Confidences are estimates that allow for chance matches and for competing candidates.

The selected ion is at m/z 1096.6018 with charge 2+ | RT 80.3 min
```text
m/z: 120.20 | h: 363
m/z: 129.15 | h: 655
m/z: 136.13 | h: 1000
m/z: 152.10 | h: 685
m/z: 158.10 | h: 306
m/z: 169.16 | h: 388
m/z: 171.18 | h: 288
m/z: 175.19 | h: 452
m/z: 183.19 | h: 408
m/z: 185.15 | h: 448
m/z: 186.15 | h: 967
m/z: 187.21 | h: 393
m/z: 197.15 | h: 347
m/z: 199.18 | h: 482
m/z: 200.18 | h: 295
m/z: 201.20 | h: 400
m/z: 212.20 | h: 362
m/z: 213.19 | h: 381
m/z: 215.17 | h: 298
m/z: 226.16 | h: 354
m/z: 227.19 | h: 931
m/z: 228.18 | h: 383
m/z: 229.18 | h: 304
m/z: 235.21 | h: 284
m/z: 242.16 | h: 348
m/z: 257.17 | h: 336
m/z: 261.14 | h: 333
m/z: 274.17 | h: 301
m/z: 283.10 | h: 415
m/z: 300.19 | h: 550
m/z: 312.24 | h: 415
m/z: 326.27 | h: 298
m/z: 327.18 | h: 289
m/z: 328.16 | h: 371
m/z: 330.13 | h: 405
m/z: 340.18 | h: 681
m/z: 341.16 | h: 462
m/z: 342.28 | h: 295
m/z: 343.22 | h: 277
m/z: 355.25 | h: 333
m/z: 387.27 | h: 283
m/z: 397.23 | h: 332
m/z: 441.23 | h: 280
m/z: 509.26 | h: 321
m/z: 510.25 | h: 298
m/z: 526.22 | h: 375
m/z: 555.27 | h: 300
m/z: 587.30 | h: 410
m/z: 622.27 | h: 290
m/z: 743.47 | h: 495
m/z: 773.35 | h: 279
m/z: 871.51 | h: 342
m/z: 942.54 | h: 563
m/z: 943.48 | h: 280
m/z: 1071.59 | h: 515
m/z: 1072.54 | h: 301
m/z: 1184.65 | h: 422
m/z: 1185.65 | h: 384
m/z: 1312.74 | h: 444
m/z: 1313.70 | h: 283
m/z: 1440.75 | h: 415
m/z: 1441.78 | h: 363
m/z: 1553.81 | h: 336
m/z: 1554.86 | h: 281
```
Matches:
1. NANPEILQQLEAQGVSILRV: 0.99
Modified residues: none; Explained intensity: 37%; Bonds covered: 15 of 19; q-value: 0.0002; From protein: HTH-type transcriptional regulator UlaR (ulaR, P0A9W2); Residues: 232-251; Species: Escherichia coli; Residues whose order the peaks leave open: N1-A2, G14-V15, S16-I17, R19-V20
Explained peaks: y2 +RV = 274.17, y3 +L = 387.27, y5 +SI = 587.30, y7 +GV = 743.47, y8 +Q = 871.51, y9 +A = 942.54, y10 +E = 1071.59, y11 +L = 1184.65, y12 +Q = 1312.74, y13 +Q = 1440.75, y14 +L = 1553.81, b2 +NA = 186.15, b3 +N = 300.19, b4 +P = 397.23, b5 +E = 526.22, b3-NH3 = 283.10, b6-NH3 = 622.27, a2 = 158.10, y9 iso1 = 943.48, y10 iso1 = 1072.54, y11 iso1 = 1185.65, y12 iso1 = 1313.70, y13 iso1 = 1441.78, y14 iso1 = 1554.86

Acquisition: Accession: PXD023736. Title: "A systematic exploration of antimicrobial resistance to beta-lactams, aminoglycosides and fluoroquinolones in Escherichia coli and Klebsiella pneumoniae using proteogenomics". The sample comes from Escherichia coli. Experimental condition: material: cell pellet; medium: Mueller-Hinton II broth; time: overnight culture. The digest was prepared with trypsin. Instrument = Orbitrap Fusion Lumos; fragmentation = HCD. Fragment tolerance: 0.5 m/z.